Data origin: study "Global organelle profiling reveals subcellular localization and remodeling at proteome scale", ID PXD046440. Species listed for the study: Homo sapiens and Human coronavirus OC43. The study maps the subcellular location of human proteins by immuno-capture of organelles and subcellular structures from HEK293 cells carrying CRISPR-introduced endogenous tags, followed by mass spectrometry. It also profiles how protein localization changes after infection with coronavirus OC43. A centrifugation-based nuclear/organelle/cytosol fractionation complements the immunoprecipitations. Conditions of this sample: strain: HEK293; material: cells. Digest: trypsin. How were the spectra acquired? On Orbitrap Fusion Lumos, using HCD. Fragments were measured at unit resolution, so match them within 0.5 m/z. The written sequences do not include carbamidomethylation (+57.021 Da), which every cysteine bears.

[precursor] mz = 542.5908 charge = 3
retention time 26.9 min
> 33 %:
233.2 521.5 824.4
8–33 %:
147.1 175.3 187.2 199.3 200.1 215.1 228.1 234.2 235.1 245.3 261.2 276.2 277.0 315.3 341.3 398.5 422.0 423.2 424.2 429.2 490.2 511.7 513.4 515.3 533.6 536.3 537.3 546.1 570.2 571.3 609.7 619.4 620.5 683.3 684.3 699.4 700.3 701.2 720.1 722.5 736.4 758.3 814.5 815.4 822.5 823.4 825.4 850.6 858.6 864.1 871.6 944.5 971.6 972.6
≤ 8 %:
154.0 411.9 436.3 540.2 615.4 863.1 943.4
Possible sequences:
1) RAIGDGEDEM[Oxidation]LFTR, probability 99%
Formula: C67H108N20O25S
Calculated mass: 1624.7515 Da
Mass error: -0.6 ppm
Share of listed intensity explained: 19%
Bond coverage: 8 of 13
Taxon: Homo sapiens
Precursor neutral mass: 1624.751 Da
Order not fixed by the main ion series: R1-A2, I3-D5, D8-E9, T13-R14
Interpreted peaks: 276.2 is y2 | 423.2 is y3 | 536.3 is y4 | 683.3 is y5 | 228.1 is b2 | 513.4 is b5 | 570.2 is b6 | 699.4 is b7 | 943.4 is b9 | 546.1 is b10 2+ | 341.3 is b3 or b7-H2O 2+ | 424.2 is y3 13C